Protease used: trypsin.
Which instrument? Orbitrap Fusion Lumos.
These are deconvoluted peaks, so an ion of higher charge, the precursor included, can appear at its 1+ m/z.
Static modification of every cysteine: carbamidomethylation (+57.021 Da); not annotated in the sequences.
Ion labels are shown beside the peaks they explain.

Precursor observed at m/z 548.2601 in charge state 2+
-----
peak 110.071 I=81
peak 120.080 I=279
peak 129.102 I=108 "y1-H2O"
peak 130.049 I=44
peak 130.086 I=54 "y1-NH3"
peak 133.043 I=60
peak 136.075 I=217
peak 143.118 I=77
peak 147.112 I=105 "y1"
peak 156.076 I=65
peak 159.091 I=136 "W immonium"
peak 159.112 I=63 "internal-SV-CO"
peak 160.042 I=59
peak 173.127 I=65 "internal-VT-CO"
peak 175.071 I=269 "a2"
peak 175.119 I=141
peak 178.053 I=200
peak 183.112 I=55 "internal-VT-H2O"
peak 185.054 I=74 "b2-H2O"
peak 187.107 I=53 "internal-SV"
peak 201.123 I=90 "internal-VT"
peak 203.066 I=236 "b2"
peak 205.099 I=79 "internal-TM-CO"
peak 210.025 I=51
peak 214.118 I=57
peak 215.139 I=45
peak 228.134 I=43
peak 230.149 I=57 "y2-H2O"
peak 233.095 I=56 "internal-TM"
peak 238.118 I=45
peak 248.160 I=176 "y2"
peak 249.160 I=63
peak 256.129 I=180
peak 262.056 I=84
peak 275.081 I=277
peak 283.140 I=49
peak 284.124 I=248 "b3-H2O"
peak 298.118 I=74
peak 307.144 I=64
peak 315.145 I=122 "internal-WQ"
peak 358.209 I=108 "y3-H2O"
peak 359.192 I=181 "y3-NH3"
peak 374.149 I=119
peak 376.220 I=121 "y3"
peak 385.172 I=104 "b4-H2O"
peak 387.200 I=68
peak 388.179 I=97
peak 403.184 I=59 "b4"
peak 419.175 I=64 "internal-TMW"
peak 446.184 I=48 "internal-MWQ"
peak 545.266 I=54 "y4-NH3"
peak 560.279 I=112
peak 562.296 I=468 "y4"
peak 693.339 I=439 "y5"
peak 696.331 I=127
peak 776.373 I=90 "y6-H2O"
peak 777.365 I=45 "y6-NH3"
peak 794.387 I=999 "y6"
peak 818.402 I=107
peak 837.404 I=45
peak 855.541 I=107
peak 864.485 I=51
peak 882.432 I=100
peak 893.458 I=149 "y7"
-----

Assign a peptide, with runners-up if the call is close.
DSVTMWQTK
Est. probability: 99%
Alternative assignments: none

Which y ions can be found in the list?
y1, y2, y3, y4, y5, y6 and y7.